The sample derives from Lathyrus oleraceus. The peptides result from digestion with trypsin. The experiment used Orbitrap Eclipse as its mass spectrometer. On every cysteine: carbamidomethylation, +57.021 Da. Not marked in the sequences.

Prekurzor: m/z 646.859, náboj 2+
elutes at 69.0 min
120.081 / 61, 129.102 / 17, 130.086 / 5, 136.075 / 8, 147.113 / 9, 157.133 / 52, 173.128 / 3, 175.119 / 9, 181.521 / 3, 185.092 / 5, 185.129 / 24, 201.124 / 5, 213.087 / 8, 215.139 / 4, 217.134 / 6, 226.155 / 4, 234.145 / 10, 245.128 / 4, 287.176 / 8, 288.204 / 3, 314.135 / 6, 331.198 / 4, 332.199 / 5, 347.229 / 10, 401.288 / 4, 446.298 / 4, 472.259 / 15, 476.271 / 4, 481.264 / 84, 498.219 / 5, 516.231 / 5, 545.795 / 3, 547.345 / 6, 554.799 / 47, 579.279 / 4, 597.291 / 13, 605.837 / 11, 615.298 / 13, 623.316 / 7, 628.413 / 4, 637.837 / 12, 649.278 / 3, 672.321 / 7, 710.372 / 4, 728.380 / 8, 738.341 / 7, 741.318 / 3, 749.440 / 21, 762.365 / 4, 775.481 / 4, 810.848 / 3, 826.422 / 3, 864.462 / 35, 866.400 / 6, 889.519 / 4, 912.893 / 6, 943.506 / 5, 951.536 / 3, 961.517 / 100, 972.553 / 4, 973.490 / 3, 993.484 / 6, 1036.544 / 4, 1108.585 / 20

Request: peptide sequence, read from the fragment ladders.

For the precursor at m/z 646.859 in charge state 2+, the neutral mass is 1291.703 Da.

y-ion ladder, read starting at the C-terminus, from H2O plus a proton (19.018):
y1 147.113: +128.095 = K
y2 234.145: +87.032 = S
y3 347.229: +113.084 = L/I
y4 446.298: +99.069 = V
y5 547.345: +101.047 = T
y7 749.440: +202.095 = possibly A + M, or T + T (order not shown)
y8 864.462: +115.022 = D
y9 961.517: +97.055 = P
y10 1108.585: +147.068 = F
The whole peptide (MH+) lies 184.13 above the last y ion, matching possibly A + L/I (order not shown)

b ladder (N-terminus first), start = proton (1.007):
b2 185.129: +184.122 = possibly A + L/I (order not shown)
b3 332.199: +147.070 = F

Partial sequence: (184.122 Da)FPD(202.095 Da)TVLSK. Mass does not tell L from I, so L stands for either.

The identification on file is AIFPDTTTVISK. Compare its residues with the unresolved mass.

The gap of 184.122 is AI, calculated 184.121.
The gap of 202.095 is TT, calculated 202.095.
Total: 1291.702 Da calculated, 1291.703 Da from the precursor.

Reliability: 99%
Fragment assignments:
120.081 → imm F
129.102 → y1-H2O
130.086 → y1-NH3
147.113 → y1
157.133 → a2
173.128 → TV-CO internal
185.092 → PD-CO internal
185.129 → b2
201.124 → TV internal
213.087 → PD internal
217.134 → FP-CO internal
234.145 → y2
245.128 → FP internal
314.135 → PDT internal
332.199 → b3
347.229 → y3
446.298 → y4
472.259 → y9-H2O^2
481.264 → y9^2
516.231 → PDTTT internal
545.795 → y10-H2O^2
547.345 → y5
554.799 → y10^2
615.298 → PDTTTV internal
749.440 → y7
864.462 → y8
943.506 → y9-H2O
961.517 → y9
1108.585 → y10